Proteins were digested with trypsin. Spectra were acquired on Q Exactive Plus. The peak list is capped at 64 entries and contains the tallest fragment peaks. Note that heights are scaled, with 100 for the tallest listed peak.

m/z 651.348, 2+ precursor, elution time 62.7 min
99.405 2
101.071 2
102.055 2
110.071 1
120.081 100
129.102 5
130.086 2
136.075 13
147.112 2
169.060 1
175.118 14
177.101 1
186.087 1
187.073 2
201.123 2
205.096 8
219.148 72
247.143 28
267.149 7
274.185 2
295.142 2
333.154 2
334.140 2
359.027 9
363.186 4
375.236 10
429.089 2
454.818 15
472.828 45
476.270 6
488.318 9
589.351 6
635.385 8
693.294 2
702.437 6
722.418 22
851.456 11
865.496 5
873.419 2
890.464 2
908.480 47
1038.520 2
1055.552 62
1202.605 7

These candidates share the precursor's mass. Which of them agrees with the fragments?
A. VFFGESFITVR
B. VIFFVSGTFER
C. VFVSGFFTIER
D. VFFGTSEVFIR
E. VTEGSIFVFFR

Answer: A
Matches among the b and y ions: 11 for A, 3 for B, 4 for C, 6 for D and 3 for E.

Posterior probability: 99%
Assignments:
120.08	Imm-F
219.15	a2
1055.55	y9
908.48	y8
247.14	b2
722.42	y6
175.12	y1
851.46	y7
375.24	y3
488.32	y4
205.10	internal FG
635.39	y5
1202.61	y10
267.15	internal FF-CO
102.06	Imm-E
295.14	internal FF
334.14	internal FGE
274.19	y2
890.46	y8-H2O
1038.52	y9-NH3
201.12	internal TV
187.07	internal GE
169.06	internal GE-H2O
177.10	internal FG-CO